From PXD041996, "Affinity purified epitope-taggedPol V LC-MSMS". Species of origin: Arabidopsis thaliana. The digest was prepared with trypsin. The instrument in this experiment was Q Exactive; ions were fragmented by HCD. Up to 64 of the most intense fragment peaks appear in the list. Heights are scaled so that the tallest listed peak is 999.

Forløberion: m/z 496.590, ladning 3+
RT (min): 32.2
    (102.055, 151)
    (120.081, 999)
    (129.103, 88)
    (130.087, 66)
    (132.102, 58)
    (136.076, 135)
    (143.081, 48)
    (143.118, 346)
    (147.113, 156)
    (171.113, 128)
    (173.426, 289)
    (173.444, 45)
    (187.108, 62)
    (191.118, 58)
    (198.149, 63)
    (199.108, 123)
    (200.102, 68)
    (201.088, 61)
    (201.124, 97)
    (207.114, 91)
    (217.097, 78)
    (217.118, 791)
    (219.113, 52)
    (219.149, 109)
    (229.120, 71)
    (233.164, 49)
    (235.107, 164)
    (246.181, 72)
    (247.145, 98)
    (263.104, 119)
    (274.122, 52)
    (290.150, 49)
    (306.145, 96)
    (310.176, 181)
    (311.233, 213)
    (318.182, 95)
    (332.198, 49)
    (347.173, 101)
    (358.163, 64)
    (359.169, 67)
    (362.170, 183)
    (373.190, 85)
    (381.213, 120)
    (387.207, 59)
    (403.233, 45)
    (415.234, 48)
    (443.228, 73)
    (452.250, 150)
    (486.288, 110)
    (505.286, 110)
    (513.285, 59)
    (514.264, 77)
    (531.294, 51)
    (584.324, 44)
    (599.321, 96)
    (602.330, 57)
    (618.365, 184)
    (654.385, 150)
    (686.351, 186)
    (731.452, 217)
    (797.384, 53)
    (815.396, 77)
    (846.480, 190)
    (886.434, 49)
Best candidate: QAFIAAAESFAAYK (confidence 99%)
Modifications: none
Calculated mass: 1486.7456 Da
Share of listed intensity explained: 40%
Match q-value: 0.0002
Order not shown by the fragments: Q1-A2, I4-A5
Annotation:
y1	147.113
y2	310.176
y3	381.213
y4	452.250
y5	599.321
y6	686.351
y7	815.396
y8	886.434
b2	200.102
b3	347.173
b5	531.294
b6	602.330
y1-H2O	129.103
y1-NH3	130.087
y7-H2O	797.384
b4-NH3	443.228
b5-H2O	513.285
b5-NH3	514.264
b6-H2O	584.324
internal FAA	290.150
internal SFA	306.145
internal AFI	332.198
internal AFIA	403.233
immonium E	102.055
immonium F	120.081
immonium Y	136.076